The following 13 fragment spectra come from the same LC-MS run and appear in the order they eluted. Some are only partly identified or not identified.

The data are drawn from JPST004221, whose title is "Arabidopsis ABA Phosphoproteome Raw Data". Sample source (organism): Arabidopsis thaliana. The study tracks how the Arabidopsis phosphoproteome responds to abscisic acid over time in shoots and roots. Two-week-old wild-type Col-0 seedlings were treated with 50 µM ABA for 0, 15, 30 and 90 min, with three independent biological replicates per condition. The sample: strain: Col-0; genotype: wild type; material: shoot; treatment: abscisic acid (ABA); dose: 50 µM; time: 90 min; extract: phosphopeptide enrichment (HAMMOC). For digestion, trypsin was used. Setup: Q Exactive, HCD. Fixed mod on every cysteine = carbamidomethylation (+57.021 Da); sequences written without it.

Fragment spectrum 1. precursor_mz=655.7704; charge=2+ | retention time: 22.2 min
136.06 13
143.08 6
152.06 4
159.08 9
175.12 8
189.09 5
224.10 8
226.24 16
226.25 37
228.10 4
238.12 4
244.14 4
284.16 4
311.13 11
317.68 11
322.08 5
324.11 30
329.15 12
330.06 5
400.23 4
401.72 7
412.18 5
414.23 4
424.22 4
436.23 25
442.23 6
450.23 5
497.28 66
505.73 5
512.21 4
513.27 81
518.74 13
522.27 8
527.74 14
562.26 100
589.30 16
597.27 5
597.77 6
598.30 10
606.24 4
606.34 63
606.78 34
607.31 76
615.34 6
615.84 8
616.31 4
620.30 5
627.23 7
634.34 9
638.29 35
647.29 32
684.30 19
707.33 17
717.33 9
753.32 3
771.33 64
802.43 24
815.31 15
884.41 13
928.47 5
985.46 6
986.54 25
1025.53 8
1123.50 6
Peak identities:
175.12	y1
450.23	y4
597.27	y5
684.30	y6
771.33	y7
884.41	y8
985.46	y9
159.08	b2
244.14	y2-H2O
620.30	y6-CH4SO
707.33	y7-CH4SO
753.32	y7-H2O
527.74	y10-H3PO4++
228.10	b3-H3PO4
329.15	b4-H3PO4
442.23	b5-H3PO4
606.78	precursor-H3PO4++
Assignment: SAS[Phospho]TISSM[Oxidation]STSR
Match confidence: highly likely, 95%
Theoretical neutral mass: 1309.5221 Da | Matched intensity: 21% | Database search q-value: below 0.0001 | Stretches of unproven order: S1-A2, S9-S11

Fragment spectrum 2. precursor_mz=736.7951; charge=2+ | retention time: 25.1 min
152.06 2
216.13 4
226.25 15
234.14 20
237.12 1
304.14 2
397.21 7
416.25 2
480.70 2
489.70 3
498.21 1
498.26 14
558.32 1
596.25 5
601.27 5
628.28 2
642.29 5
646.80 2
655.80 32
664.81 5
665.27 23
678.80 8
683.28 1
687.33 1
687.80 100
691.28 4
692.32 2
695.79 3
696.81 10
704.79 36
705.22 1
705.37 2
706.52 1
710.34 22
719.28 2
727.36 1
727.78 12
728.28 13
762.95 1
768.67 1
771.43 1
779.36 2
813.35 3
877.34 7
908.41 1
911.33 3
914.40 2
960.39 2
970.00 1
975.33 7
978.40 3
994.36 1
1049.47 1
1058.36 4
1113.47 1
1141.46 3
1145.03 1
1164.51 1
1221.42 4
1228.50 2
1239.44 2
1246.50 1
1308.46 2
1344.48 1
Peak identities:
234.14	y2
397.21	y3
498.26	y4
710.34	y6
304.14	b2
596.25	b4
975.33	b7
1239.44	b9
216.13	y2-H2O
692.32	y6-H2O
779.36	y7-H3PO4
908.41	y8-H3PO4
665.27	b5-H3PO4
911.33	b7-CH4SO
978.40	b8-H3PO4
1058.36	b8-H2O
489.70	b8-H3PO4++
1141.46	b9-H3PO4
1221.42	b9-H2O
1228.50	b10-H3PO4
1308.46	b10-H2O
687.80	precursor-H3PO4++
704.79	precursor-CH4SO++
727.78	precursor-H2O++
728.28	precursor-NH3++
Assignment: M[Oxidation]RYES[Phospho]PDTYSK
Match confidence: almost certain, 99%
Theoretical neutral mass: 1471.5691 Da | Matched intensity: 69% | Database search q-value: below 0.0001 | Stretches of unproven order: M1-R2, Y3-E4, P6-D7, S10-K11

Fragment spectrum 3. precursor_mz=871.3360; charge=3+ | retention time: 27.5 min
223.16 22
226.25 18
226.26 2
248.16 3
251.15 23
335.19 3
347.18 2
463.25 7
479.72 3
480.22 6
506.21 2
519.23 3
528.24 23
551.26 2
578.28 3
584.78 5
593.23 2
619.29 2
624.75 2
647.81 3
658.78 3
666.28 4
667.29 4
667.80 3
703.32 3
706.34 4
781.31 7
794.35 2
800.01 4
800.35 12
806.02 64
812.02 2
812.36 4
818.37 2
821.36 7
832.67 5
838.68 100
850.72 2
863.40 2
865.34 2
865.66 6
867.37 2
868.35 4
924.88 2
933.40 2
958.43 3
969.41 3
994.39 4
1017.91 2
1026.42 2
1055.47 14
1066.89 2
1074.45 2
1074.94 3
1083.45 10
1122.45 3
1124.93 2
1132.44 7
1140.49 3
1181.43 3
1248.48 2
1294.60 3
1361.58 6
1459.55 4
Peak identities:
248.16	y2
335.19	y3
463.25	y4
578.28	y5
706.34	y6
821.36	y7
958.43	y8
479.72	y8++
1055.47	y9
528.24	y9++
584.78	y10++
1066.89	y19++
1181.43	y21++
251.15	b2
480.22	b4
551.26	b5
666.28	b6
781.31	b7
868.35	b8
519.23	y9-H2O++
619.29	y11-H3PO4++
1294.60	y12-H3PO4
647.81	y12-H3PO4++
867.37	y16-H3PO4++
924.88	y17-H3PO4++
1017.91	y19-H3PO4++
1132.44	y21-H3PO4++
347.18	b3-H2O
994.39	b10-H3PO4
1122.45	b11-H3PO4
1459.55	b14-H3PO4
223.16	a2
838.68	precursor-H3PO4+++
865.34	precursor-H2O+++
865.66	precursor-NH3+++
593.23	internal PHDQD
Assignment: HINDADDSGS[Phospho]QGS[Phospho]LPHDQDQSTK
Match confidence: more likely than not, 75%
Alternatives: HINDADDS[Phospho]GSQGS[Phospho]LPHDQDQSTK (less likely, 25%)
Same sequence; the site is what is uncertain.

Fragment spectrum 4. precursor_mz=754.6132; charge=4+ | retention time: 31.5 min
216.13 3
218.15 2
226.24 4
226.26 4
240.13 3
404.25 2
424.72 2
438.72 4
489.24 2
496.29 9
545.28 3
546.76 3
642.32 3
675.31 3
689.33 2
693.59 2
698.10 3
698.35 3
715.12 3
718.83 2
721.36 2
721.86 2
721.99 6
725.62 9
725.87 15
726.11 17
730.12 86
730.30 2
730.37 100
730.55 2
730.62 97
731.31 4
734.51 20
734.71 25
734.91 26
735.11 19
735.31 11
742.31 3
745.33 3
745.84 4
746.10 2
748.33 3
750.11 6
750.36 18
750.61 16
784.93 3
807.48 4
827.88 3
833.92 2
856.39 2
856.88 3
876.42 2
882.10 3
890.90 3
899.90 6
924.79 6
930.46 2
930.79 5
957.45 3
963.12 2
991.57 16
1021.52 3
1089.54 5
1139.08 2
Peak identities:
218.15	y2
1089.54	y10
545.28	y10++
833.92	y16++
963.12	y26+++
642.32	b5
438.72	b7++
489.24	b8++
546.76	b9++
675.31	b11++
718.83	b12++
827.88	b14++
856.39	b15++
899.90	b16++
807.48	y8-H3PO4
404.25	y8-H3PO4++
991.57	y10-H3PO4
496.29	y10-H3PO4++
784.93	y16-H3PO4++
1021.52	y20-H3PO4++
240.13	b2-NH3
721.36	b6-H2O
745.33	b13-H2O++
890.90	b16-H2O++
730.12	precursor-H3PO4++++
750.11	precursor-H2O++++
750.36	precursor-NH3++++
730.37	precursor-H3PO4++++ isotope
730.62	precursor-H3PO4++++ 2nd isotope
745.84	b13-H2O++ isotope
750.61	precursor-NH3++++ isotope
Assignment: KQQEQPHTDQESAFGSKPSPARPVS[Phospho]AK
Match confidence: more likely than not, 65%
Alternatives: KQQEQPHTDQESAFGSKPS[Phospho]PARPVSAK (less likely, 35%)
Same sequence; the site is what is uncertain.

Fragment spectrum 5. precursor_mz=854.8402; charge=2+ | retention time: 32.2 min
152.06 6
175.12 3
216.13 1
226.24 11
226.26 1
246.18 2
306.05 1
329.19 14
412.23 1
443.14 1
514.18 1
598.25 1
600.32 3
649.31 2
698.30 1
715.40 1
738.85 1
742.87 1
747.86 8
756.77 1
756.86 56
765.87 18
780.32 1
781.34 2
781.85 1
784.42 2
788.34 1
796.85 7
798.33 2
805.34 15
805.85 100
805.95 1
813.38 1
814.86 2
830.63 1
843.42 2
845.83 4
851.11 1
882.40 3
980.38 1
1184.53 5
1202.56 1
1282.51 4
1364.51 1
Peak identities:
175.12	y1
329.19	y3
813.38	y6
980.38	y7
598.25	y9++
698.30	y11++
443.14	b4
514.18	b5
412.23	y4-H3PO4
715.40	y6-H3PO4
882.40	y7-H3PO4
649.31	y11-H3PO4++
798.33	b8-H3PO4
1282.51	b11-H3PO4
805.85	precursor-H3PO4++
845.83	precursor-H2O++
216.13	internal SK
Assignment: [Gln->pyro-Glu]-QSDEASKS[Phospho]FRT[Phospho]PGR
Match confidence: highly likely, 95%
Theoretical neutral mass: 1707.6655 Da | Matched intensity: 48% | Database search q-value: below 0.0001 | Stretches of unproven order: Q1-D3, S6-K7, F9-T11, P12-G13

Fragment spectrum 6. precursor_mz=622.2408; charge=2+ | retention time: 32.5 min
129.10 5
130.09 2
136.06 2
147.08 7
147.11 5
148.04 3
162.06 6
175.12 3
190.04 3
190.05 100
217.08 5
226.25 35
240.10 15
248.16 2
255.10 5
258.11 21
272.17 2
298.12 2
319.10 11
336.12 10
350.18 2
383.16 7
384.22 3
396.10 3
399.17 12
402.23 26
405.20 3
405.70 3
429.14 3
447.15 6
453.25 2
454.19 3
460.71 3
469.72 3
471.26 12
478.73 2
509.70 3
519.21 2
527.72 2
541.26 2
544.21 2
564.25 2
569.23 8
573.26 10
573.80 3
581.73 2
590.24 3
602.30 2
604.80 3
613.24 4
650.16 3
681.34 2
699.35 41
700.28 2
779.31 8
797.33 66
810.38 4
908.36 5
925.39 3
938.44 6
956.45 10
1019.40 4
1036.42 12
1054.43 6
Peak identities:
147.11	y1
248.16	y2
402.23	y4
569.23	y5
700.28	y6
797.33	y7
399.17	y7++
925.39	y8
1054.43	y9
527.72	y9++
190.05	b1
319.10	b2
447.15	b3
544.21	b4
129.10	y1-H2O
130.09	y1-NH3
384.22	y4-H2O
471.26	y5-H3PO4
602.30	y6-H3PO4
699.35	y7-H3PO4
779.31	y7-H2O
350.18	y7-H3PO4++
908.36	y8-NH3
454.19	y8-H2O++
956.45	y9-H3PO4
1036.42	y9-H2O
478.73	y9-H3PO4++
519.21	y9-NH3++
255.10	b2-CH4SO
383.16	b3-CH4SO
429.14	b3-H2O
162.06	a1
573.26	precursor-H3PO4++
590.24	precursor-CH4SO++
613.24	precursor-H2O++
240.10	internal EQ-H2O
258.11	internal EQ
396.10	internal PMS[Phospho]
Assignment: [Acetyl]-M[Oxidation]EQPMS[Phospho]PGTK
Match confidence: almost certain, 99%
Theoretical neutral mass: 1242.4662 Da | Matched intensity: 78% | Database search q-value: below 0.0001 | Stretches of unproven order: P7-G8

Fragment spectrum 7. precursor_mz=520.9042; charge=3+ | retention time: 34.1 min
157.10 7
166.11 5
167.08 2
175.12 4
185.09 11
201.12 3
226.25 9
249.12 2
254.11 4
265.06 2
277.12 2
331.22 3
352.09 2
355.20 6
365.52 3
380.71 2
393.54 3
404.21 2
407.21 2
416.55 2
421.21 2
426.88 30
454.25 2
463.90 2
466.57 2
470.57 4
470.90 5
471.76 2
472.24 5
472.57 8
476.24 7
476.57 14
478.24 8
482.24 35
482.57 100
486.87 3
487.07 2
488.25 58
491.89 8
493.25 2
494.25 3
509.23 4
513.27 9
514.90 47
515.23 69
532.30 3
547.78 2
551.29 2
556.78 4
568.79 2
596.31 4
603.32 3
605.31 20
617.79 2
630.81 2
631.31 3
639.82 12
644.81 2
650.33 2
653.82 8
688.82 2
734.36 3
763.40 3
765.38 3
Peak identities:
175.12	y1
331.22	y2
166.11	y2++
513.27	y8++
556.78	y9++
605.31	y10++
491.89	y12+++
185.09	b2
352.09	b3
763.40	y6-H2O
547.78	y9-H2O++
596.31	y10-H2O++
639.82	y11-H3PO4++
167.08	b2-H2O
254.11	b3-H3PO4
644.81	b12-H3PO4++
157.10	a2
488.25	precursor-H3PO4+++
514.90	precursor-H2O+++
265.06	internal PS[Phospho]
515.23	precursor-H2O+++ isotope
Assignment: SPS[Phospho]PSPFHTPDRR
Match confidence: almost certain, 98%
Theoretical neutral mass: 1559.6882 Da | Matched intensity: 47% | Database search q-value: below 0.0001 | Stretches of unproven order: P6-D11

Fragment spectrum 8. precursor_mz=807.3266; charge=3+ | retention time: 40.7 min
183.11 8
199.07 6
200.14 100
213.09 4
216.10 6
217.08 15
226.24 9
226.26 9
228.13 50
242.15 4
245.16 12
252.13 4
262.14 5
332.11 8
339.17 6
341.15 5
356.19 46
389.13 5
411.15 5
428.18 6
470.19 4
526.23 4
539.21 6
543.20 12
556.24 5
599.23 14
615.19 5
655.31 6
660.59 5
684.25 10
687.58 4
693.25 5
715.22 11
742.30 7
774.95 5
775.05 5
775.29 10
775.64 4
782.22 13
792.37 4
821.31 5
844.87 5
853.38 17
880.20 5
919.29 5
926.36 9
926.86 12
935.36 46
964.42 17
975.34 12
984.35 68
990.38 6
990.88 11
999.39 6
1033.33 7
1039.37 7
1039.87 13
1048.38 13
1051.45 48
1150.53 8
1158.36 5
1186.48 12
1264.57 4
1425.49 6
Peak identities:
262.14	y2
792.37	y7
964.42	y9
1051.45	y10
526.23	y10++
1150.53	y11
1264.57	y12
853.38	y16++
715.22	b6
844.87	y16-NH3++
Assignment: TS[Phospho]STEEPENTNVSGDNDSTLDK
Match confidence: less likely, 25%
Alternatives: T[Phospho]SSTEEPENTNVSGDNDSTLDK (less likely, 25%); TSS[Phospho]TEEPENTNVSGDNDSTLDK (less likely, 20%); TSST[Phospho]EEPENTNVSGDNDSTLDK (less likely, 15%)
Same sequence; the site is what is uncertain.

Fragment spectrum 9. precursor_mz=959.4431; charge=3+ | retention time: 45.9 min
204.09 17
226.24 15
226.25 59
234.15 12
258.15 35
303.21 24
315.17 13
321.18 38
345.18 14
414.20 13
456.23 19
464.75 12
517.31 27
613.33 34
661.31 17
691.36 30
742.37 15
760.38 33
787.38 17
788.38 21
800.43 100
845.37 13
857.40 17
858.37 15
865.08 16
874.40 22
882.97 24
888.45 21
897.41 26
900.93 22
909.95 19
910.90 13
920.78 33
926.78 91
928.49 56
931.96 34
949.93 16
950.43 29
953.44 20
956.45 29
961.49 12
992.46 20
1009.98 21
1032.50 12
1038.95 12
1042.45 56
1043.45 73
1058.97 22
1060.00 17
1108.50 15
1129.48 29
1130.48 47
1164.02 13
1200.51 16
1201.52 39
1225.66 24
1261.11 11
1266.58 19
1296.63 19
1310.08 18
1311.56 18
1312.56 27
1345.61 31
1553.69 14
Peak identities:
303.21	y2
517.31	y4
800.43	y7
928.49	y8
464.75	y8++
1225.66	y11
613.33	y11++
931.96	y17++
1058.97	y19++
1108.50	y20++
1266.58	y23++
1310.08	y24++
1345.61	y25++
897.41	y25+++
258.15	b3
345.18	b4
661.31	b7
760.38	b8
1038.95	b20++
456.23	y8-NH3++
882.97	y17-H3PO4++
1009.98	y19-H3PO4++
1164.02	y21-NH3++
1261.11	y24-H3PO4++
1296.63	y25-H3PO4++
414.20	b5-H2O
742.37	b8-H2O
1553.69	b16-H3PO4
926.78	precursor-H3PO4+++
953.44	precursor-H2O+++
315.17	internal QVS
Assignment: SVASSTQVSS[Phospho]PSSKAS[Phospho]PTVQPADVDRK
Match confidence: about even, 55%
Alternatives: SVASSTQVSS[Phospho]PSS[Phospho]KASPTVQPADVDRK (less likely, 15%); SVASSTQVSS[Phospho]PS[Phospho]SKASPTVQPADVDRK (less likely, 10%); SVASSTQVS[Phospho]SPSSKAS[Phospho]PTVQPADVDRK (less likely, 5%); none of these (less likely, 15%)
Same sequence; the site is what is uncertain.

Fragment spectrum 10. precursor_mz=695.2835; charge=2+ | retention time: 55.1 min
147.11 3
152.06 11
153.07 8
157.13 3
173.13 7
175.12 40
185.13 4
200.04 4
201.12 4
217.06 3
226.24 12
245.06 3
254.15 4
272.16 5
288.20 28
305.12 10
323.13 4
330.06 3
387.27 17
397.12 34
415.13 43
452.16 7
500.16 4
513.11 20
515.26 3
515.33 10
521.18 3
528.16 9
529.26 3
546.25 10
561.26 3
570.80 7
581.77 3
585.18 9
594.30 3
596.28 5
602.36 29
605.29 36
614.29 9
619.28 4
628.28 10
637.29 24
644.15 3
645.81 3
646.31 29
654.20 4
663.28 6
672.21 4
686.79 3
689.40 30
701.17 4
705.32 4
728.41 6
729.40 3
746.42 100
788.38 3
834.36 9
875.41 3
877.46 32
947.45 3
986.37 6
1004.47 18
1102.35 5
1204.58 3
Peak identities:
175.12	y1
288.20	y2
387.27	y3
515.33	y4
602.36	y5
689.40	y6
746.42	y7
877.46	y8
513.11	b4
644.15	b5
701.17	b6
1102.35	b10
728.41	y7-H2O
729.40	y7-NH3
415.13	b4-H3PO4
663.28	precursor-CH4SO++
Assignment: [Gln->pyro-Glu]-QSS[Phospho]M[Oxidation]MGSSQVIR
Match confidence: about even, 60%
Alternatives: [Gln->pyro-Glu]-QS[Phospho]SM[Oxidation]MGSSQVIR (about even, 40%)
Same sequence; the site is what is uncertain.

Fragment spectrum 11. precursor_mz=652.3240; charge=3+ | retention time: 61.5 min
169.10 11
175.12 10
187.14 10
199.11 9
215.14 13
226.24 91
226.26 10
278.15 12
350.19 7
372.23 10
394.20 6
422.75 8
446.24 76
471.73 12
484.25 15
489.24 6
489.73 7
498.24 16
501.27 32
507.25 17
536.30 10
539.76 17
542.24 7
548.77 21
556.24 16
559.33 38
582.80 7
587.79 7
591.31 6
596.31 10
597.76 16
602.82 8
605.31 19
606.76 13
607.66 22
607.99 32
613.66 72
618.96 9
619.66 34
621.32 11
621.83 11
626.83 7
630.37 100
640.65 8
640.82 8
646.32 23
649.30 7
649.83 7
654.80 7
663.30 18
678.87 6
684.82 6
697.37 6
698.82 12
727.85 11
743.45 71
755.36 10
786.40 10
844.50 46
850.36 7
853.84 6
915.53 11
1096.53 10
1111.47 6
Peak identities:
278.15	y2
446.24	y4
559.33	y5
630.37	y6
743.45	y7
372.23	y7++
844.50	y8
422.75	y8++
915.53	y9
727.85	y14++
501.27	b4
350.19	b6++
786.40	b7
1111.47	b10
556.24	b10++
606.76	b11++
663.30	b12++
698.82	b13++
755.36	b14++
536.30	y11-H3PO4++
678.87	y14-H3PO4++
484.25	b4-NH3
471.73	b9-H3PO4++
507.25	b10-H3PO4++
597.76	b11-H2O++
654.80	b12-NH3++
649.83	b13-H3PO4++
619.66	precursor-H3PO4+++
646.32	precursor-H2O+++
169.10	internal PA
187.14	internal TL-CO
199.11	internal PT
215.14	internal TL
Assignment: KKEDPTSS[Phospho]SATLALPAMK
Match confidence: about even, 60%
Alternatives: KKEDPTSSS[Phospho]ATLALPAMK (less likely, 35%)
Same sequence; the site is what is uncertain.

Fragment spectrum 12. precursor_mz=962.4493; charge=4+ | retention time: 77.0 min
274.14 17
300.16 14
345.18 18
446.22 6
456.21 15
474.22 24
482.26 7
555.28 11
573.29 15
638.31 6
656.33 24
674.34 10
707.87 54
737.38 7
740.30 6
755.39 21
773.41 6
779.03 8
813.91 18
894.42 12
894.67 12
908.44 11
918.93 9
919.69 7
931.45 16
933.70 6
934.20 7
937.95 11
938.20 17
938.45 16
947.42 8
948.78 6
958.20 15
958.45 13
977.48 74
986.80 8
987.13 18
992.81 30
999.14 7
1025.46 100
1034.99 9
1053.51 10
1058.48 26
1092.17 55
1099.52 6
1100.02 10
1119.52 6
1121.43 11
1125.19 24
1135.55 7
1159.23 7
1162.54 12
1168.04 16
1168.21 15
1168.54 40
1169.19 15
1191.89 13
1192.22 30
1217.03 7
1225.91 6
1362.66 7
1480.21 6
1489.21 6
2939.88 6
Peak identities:
707.87	y13++
813.91	y15++
977.48	y18++
1034.99	y19++
1099.52	y20++
1168.04	y21++
779.03	y21+++
908.44	y24+++
1025.46	y27+++
1058.48	y28+++
1092.17	y29+++
1125.19	y30+++
1168.21	y31+++
1191.89	y32+++
918.93	y33++++
274.14	b3
345.18	b4
474.22	b5
573.29	b6
674.34	b7
773.41	b8
947.42	b17++
1217.03	b22++
456.21	b5-H2O
555.28	b6-H2O
656.33	b7-H2O
755.39	b8-H2O
446.22	a5
937.95	precursor-H3PO4++++
958.20	precursor-NH3++++
300.16	internal VAE
740.30	internal PSS[Phospho]PYK
938.20	precursor-H3PO4++++ isotope
938.45	precursor-H3PO4++++ 2nd isotope
958.45	precursor-NH3++++ isotope
1100.02	y20++ isotope
1168.54	y31+++ isotope
1192.22	y32+++ isotope
Assignment: SSVAEVTVPSS[Phospho]PYKHEDPTEPDSREEESPALGAIR
Match confidence: more likely than not, 70%
Alternatives: SSVAEVTVPS[Phospho]SPYKHEDPTEPDSREEESPALGAIR (less likely, 10%); SSVAEVTVPSSPY[Phospho]KHEDPTEPDSREEESPALGAIR (less likely, 10%)
Same sequence; the site is what is uncertain.

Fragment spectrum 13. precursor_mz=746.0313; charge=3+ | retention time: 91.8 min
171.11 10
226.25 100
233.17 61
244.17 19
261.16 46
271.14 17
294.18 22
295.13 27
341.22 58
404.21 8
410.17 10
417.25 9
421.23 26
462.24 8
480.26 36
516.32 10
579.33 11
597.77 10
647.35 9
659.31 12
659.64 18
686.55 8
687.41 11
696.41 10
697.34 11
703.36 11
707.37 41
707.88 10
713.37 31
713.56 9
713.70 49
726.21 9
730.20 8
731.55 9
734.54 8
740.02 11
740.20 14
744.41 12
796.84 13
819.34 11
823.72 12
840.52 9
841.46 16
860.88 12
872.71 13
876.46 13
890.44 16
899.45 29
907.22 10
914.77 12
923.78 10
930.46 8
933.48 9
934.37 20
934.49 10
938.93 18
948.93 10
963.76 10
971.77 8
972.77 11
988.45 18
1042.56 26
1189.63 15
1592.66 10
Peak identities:
244.17	y2
341.22	y3
171.11	y3++
819.34	y7
410.17	y7++
934.37	y8
597.77	y10++
1592.66	y14
796.84	y14++
860.88	y15++
938.93	y17++
988.45	y18++
659.31	y18+++
261.16	b2
417.25	b4
516.32	b5
1042.56	b10
1189.63	b11
899.45	b17-H3PO4++
233.17	a2
713.37	precursor-H3PO4+++
740.02	precursor-H2O+++
659.64	y18+++ isotope
713.70	precursor-H3PO4+++ isotope
Assignment: FLVGVKPADDFLDSHSS[Phospho]PPK
Match confidence: about even, 60%
Alternatives: FLVGVKPADDFLDS[Phospho]HSSPPK (less likely, 20%); FLVGVKPADDFLDSHS[Phospho]SPPK (less likely, 20%)
Same sequence; the site is what is uncertain.